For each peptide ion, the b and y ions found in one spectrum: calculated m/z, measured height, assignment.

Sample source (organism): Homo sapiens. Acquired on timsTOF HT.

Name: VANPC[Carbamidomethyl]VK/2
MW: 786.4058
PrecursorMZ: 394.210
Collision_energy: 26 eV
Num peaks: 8
246.181 34 y2
285.156 46 b3
406.212 192 y3
503.265 999 y4
542.239 48 b5
617.308 575 y5
641.308 17 b6
688.345 676 y6

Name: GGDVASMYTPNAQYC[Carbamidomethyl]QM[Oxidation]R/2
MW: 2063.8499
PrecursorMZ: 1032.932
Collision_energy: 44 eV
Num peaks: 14
322.154 999 y2
329.146 760 b4
400.183 605 b5
487.215 825 b6
618.255 358 b7
781.319 477 b8
882.366 358 b9
972.403 422 y7
1086.446 385 y8
1093.462 367 b11
1183.498 348 y9
1284.546 495 y10
1292.558 504 b13
1447.609 440 y11

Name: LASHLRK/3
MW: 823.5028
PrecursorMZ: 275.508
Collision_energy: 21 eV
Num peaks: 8
277.182 999 y4(2+)
303.214 425 y2
320.698 500 y5(2+)
356.217 341 y6(2+)
409.219 210 b4
416.298 518 y3
553.357 845 y4
640.389 322 y5

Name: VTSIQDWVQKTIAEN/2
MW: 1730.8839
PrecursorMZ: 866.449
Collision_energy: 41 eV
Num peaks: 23
262.103 250 y2
288.155 287 b3
333.140 550 y3
401.239 559 b4
446.225 162 y4
529.298 231 b5
547.272 166 y5
644.325 620 b6
675.367 278 y6
803.426 999 y7
830.404 559 b7
902.494 486 y8
929.473 328 b8
1057.531 268 b9
1088.573 476 y9
1185.626 190 b10
1203.600 407 y10
1286.674 384 b11
1331.659 338 y11
1399.758 231 b12
1444.743 213 y12
1470.795 522 b13
1531.775 319 y13

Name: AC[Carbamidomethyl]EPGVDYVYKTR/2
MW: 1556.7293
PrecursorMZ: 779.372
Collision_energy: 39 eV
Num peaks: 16
232.075 296 b2
276.167 186 y2
361.118 393 b3
458.170 292 b4
515.192 164 b5
567.325 230 y4
614.260 248 b6
666.393 429 y5
829.457 239 y6
892.351 168 b8
944.484 141 y7
991.419 296 b9
1043.552 164 y8
1100.573 349 y9
1197.626 999 y10
1326.669 318 y11

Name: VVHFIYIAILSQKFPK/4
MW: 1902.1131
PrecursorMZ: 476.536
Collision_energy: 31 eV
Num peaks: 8
336.203 530 b3
380.213 530 b6(2+)
483.271 666 b4
596.355 954 b5
734.420 726 y6
759.419 893 b6
847.504 999 y7
1031.625 575 y9

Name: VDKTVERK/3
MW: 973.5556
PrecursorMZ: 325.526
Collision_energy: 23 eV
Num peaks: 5
432.257 254 y3
444.245 645 b4
531.325 246 y4
632.373 999 y5
760.468 553 y6

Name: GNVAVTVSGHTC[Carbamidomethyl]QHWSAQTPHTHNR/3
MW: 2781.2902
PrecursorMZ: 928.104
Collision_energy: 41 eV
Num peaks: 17
271.140 683 b3
342.177 622 b4
441.246 428 b5
542.293 724 b6
574.781 968 y10(2+)
641.362 999 b7
667.821 673 y11(2+)
761.380 367 y6
880.395 316 y14(2+)
922.474 632 b10
990.486 581 y8
1027.959 693 y17(2+)
1071.475 550 y18(2+)
1121.009 336 y19(2+)
1171.533 703 y20(2+)
1221.067 581 y21(2+)
1256.586 826 y22(2+)

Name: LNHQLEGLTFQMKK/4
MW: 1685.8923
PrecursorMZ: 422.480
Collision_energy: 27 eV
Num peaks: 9
275.208 240 y2
365.193 376 b3
476.768 999 y8(2+)
493.252 727 b4
534.307 519 y4
606.336 312 b5
681.375 799 y5
782.423 264 y6
952.528 224 y8